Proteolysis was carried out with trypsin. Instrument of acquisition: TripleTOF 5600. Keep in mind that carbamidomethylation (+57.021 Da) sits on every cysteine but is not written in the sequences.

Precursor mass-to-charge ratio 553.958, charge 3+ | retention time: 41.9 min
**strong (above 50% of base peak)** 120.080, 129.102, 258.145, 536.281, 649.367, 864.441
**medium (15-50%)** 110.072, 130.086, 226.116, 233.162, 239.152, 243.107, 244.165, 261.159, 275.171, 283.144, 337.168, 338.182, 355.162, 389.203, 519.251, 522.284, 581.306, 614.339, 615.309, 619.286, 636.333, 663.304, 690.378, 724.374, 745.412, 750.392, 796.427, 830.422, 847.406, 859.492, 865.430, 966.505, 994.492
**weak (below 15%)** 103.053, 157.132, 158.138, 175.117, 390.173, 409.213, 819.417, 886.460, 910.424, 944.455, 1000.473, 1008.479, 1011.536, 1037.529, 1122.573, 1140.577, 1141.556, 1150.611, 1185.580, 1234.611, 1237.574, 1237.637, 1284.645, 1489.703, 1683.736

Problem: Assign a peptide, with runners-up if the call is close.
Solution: AISHLNNNFLFNQK 0.99

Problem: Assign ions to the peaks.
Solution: 536.281: y4, 120.080: imm. F, 258.145: y2-NH3, 649.367: y5, 864.441: b8, 129.102: y1-H2O, 338.182: internal ISH, 261.159: internal FL, 750.392: b7, 636.333: b11^2, 796.427: y6, 275.171: y2, 110.072: imm. H, 130.086: y1-NH3, 243.107: internal NQ, 244.165: a3, 519.251: y4-NH3, 847.406: b8-NH3, 994.492: b9-NH3, 157.132: a2, 409.213: b4, 1234.611: y10-NH3

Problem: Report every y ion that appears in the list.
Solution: y2, y4, y5 and y6.

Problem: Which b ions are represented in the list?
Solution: b4, b7, b8 and b11.

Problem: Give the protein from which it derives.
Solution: Heterogeneous nuclear ribonucleoprotein L2 (A0A8C1RWC9), residues 387 to 400; number of other genes with the same peptide: 11.

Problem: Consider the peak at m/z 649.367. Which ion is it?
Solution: The peak at m/z 649.367 is y5: the last 5 residues (LFNQK), charge 1+.